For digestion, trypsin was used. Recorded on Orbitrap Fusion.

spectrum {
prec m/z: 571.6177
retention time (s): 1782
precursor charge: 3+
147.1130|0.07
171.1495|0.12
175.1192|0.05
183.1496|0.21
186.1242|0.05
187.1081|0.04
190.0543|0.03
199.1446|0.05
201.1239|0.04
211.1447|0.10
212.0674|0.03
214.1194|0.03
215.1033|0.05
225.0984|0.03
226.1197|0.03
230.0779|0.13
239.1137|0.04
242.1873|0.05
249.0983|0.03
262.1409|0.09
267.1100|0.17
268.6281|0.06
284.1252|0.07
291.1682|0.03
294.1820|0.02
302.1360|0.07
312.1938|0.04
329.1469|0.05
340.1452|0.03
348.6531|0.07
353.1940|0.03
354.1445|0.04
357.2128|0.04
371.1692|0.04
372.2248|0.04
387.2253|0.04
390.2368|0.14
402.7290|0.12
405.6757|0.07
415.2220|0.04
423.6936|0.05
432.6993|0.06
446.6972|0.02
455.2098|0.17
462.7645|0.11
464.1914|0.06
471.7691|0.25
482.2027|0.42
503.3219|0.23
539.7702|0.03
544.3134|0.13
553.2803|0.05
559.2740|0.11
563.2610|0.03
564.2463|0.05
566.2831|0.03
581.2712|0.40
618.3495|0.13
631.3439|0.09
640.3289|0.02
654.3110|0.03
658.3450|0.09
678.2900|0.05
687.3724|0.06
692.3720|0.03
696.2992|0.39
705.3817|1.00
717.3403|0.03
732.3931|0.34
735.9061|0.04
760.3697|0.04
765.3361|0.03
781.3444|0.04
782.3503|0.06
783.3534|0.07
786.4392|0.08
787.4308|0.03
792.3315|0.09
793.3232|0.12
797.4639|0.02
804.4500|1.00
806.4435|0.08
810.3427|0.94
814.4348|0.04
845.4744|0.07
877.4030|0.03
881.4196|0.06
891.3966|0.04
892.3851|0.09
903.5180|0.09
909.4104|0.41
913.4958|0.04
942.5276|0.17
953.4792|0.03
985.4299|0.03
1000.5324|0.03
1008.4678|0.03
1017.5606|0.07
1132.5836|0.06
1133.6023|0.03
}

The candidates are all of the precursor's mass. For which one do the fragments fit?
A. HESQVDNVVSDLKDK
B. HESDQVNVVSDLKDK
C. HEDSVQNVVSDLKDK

The peptide is HESQVDNVVSDLKDK (A).

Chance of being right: 99%
Peaks accounted for: 147.1130 = y1 | 171.1495 = internal-VV-CO | 186.1242 = internal-NV-CO | 187.1081 = y3-NH3^2+ | 199.1446 = internal-VV | 214.1194 = internal-NV | 215.1033 = internal-VD | 230.0779 = internal-DN | 239.1137 = a2 | 242.1873 = internal-LK | 249.0983 = b2-H2O | 262.1409 = y2 | 267.1100 = b2 | 284.1252 = internal-VSD-H2O | 302.1360 = internal-VSD | 329.1469 = internal-VDN | 348.6531 = b6^2+ | 353.1940 = y6^2+ | 354.1445 = b3 | 357.2128 = internal-DLK | 372.2248 = y3-H2O | 390.2368 = y3 | 402.7290 = y7^2+ | 405.6757 = b7^2+ | 415.2220 = internal-VSDL | 446.6972 = b8-NH3^2+ | 455.2098 = b8^2+ | 464.1914 = b4-H2O | 482.2027 = b4 | 503.3219 = y4 | 563.2610 = b5-H2O | 564.2463 = b5-NH3 | 581.2712 = b5 | 618.3495 = y5 | 678.2900 = b6-H2O | 687.3724 = y6-H2O | 696.2992 = b6 | 705.3817 = y6 | 782.3503 = a7 | 786.4392 = y7-H2O | 787.4308 = y7-NH3 | 792.3315 = b7-H2O | 793.3232 = b7-NH3 | 804.4500 = y7 | 810.3427 = b7 | 881.4196 = a8 | 891.3966 = b8-H2O | 892.3851 = b8-NH3 | 903.5180 = y8 | 909.4104 = b8 | 1000.5324 = y9-NH3 | 1017.5606 = y9 | 1132.5836 = y10